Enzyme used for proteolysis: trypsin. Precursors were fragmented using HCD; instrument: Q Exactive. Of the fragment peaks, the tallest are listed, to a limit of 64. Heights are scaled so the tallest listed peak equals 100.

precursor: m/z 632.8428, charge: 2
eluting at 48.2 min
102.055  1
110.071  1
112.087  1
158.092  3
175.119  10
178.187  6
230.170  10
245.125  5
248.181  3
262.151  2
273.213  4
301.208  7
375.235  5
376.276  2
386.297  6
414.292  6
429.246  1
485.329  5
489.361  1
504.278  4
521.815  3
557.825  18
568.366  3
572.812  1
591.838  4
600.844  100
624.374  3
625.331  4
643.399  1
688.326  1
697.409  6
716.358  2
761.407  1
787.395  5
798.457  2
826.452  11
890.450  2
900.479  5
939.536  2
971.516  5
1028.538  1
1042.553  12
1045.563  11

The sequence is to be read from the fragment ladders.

For precursor m/z 632.8428 and charge 2+: neutral mass 1263.671 Da.

The y ladder begins at 19.018 (water plus a proton) and is read from the C-terminus:
y1 175.119: +156.101 = R
y2 262.151: +87.032 = S
y3 375.235: +113.084 = L/I
y4 504.278: +129.043 = E
MH+ exceeds the last y ion by 760.40, corresponding to a gap that this step does not resolve

For the b series, read from the N-terminus and start from a proton (1.007):
b1 301.208: +300.201 = A with the terminal +229.16
b2 414.292: +113.084 = L/I
b3 485.329: +71.037 = A
b5 761.407: +276.078 = possibly E + M(+15.99) (order not shown)
b6 890.450: +129.043 = E
Beyond the last b ion, up to the whole peptide (MH+, less water): 356.22 = a gap that this step does not resolve

Reading, N- to C-terminus: [TMT6plex]-ALA(276.078 Da)ELSR (unresolved stretches are given as masses). I and L are not distinguished.

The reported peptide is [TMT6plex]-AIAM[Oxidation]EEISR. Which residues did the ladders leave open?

276.078: M[Oxidation]E, 276.078 by calculation
Calculated mass 1263.670 Da; observed 1263.671 Da.

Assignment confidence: firm
Peak identities:
Imm-E 102.055
Imm-R-17 112.087
y1-17 158.092
y1 175.119
whole tag 230.170
y2-17 245.125
y2 262.151
a1 273.213
b1 301.208
y3 375.235
a2 386.297
b2 414.292
b3 485.329
y4 504.278
b4-64 568.366
prec-64(2+) 600.844
b5-64 697.409
y6-64 716.358
b5 761.407
y7-64 787.395
b6-64 826.452
b6 890.450
y8-64 900.479
b7-64 939.536